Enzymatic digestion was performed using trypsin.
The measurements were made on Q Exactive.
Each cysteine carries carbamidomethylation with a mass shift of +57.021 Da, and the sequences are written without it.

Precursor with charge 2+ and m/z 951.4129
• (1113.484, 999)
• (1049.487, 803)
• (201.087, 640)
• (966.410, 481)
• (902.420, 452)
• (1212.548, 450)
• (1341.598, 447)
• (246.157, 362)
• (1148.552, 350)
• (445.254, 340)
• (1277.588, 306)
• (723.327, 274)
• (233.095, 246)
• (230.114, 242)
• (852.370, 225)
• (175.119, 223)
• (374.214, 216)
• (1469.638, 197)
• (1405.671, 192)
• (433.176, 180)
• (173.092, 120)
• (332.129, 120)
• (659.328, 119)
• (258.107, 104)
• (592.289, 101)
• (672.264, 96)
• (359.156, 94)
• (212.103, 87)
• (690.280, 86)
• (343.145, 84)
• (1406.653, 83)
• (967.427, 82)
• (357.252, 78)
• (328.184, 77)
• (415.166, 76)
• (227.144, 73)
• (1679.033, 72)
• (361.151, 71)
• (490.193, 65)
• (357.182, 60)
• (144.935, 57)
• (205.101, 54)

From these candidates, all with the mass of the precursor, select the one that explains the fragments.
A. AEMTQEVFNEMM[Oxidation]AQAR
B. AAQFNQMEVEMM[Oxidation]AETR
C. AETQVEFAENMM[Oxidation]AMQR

A, sequence AEMTQEVFNEMM[Oxidation]AQAR. The matched b and y ions number 16 for A, 1 for B and 2 for C.

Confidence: 90%
Alternatives: AEMTQEVFNEM[Oxidation]MAQAR - 10%
Explained peaks, assuming the first:
y_1: 175.119
y_2: 246.157
y_3: 374.214
y_4: 445.254
y_5: 592.289
y_6: 723.327
y_7: 852.370
y_8: 966.410
y_9: 1113.484
y_10: 1212.548
y_11: 1341.598
y_12: 1469.638
b_2: 201.087
b_3: 332.129
b_4: 433.176
b_6: 690.280
y_6-CH4SO: 659.328
y_8-CH4SO: 902.420
y_9-CH4SO: 1049.487
y_10-CH4SO: 1148.552
b_4-H2O: 415.166
b_6-H2O: 672.264
a_2: 173.092
int(MT-CO): 205.101
int(TQ-H2O): 212.103
int(TQ): 230.114
int(MT): 233.095
int(QE): 258.107
int(TQE): 359.156